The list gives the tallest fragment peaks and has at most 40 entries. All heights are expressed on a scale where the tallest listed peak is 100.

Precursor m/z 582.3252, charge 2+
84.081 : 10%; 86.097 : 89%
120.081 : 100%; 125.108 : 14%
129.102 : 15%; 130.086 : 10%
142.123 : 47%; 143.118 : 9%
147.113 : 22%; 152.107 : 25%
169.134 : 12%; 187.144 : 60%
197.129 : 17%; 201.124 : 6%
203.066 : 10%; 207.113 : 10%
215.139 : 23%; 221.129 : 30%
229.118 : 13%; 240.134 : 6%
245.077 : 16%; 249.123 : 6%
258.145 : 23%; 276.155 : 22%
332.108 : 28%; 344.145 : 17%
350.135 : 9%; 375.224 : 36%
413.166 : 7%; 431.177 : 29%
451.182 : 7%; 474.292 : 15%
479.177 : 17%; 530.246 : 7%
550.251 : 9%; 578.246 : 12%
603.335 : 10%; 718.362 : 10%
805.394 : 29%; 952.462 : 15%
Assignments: 147.113 y(1)+ +K | 805.394 b(9)+ | 129.102 y(1)-H2O+ | 130.086 y(1)-NH3+ | 143.118 a(2)+ | 84.081 immonium K-NH3 | 86.097 immonium L/I
Match: GLAGAYSANVLK (60%)

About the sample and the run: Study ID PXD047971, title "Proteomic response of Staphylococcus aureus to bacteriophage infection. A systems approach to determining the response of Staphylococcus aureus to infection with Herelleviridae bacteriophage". This one is from Staphylococcus aureus. Experimental condition: strain: SA191REV (sequence type 239); material: cells; medium: LB. Enzymatic digestion was performed using trypsin. Instrument: Q Exactive HF.